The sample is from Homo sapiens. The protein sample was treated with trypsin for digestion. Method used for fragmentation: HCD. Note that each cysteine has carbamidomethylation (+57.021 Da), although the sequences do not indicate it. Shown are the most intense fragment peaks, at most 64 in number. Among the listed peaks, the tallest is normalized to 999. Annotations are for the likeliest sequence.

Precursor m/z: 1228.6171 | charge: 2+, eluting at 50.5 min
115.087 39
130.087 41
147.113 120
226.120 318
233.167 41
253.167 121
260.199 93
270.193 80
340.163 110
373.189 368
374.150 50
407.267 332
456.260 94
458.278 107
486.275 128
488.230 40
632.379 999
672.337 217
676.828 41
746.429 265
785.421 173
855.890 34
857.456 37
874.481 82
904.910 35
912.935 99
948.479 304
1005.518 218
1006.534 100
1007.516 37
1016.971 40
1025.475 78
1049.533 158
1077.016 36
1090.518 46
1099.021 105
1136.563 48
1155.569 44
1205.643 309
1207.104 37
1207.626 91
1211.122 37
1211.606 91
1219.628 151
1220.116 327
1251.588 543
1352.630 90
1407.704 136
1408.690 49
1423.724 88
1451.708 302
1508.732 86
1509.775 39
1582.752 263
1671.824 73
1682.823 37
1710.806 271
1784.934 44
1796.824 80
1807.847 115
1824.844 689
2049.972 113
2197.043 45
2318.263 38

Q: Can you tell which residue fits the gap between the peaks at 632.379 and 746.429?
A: It works out to 114.050, which fits asparagine (N) (residue mass 114.043).

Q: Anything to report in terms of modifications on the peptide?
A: Nope.

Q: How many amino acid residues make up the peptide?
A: The peptide has 21 residues.

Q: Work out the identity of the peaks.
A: 147.113: y1+ +K, 260.199: y2+ +I, 407.267: y3+ +F, 632.379: y5+ +PQ, 746.429: y6+ +N, 874.481: y7+ +Q, 1005.518: y8+ +M, 1205.643: y10+ +TV, 1407.704: y12+ +SD, 1508.732: y13+ +T, 1671.824: y14+ +Y, 270.193: b2+ +IR, 456.260: b4+ +GE, 672.337: b6+ +SE, 785.421: b7+ +L, 948.479: b8+ +Y, 1049.533: b9+ +T, 1136.563: b10+ +S, 1251.588: b11+ +D, 1352.630: b12+ +T, 676.828: b12++, 1451.708: b13+ +V, 1582.752: b14+ +M, 1710.806: b15+ +Q, 1824.844: b16+ +N, 912.935: b16++, 2049.972: b18+ +PQ, 1025.475: b18++, 2197.043: b19+ +F, 1099.021: b19++, 1155.569: b20++ +I, 130.087: y1-NH3+, 857.456: y7-NH3+, 253.167: b2-NH3+, 1807.847: b16-NH3+, 1016.971: b18-NH3++, 1090.518: b19-NH3++, 1682.823: a15+, 1219.628: precursor-H2O++, 1220.116: precursor-NH3++, 226.120: internal PQ, 340.163: internal QNP, 373.189: internal PQF, 374.150: internal MQN, 486.275: internal PQFI

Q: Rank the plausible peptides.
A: IRGESELYTSDTVMQNPQFIK (confident, 99%)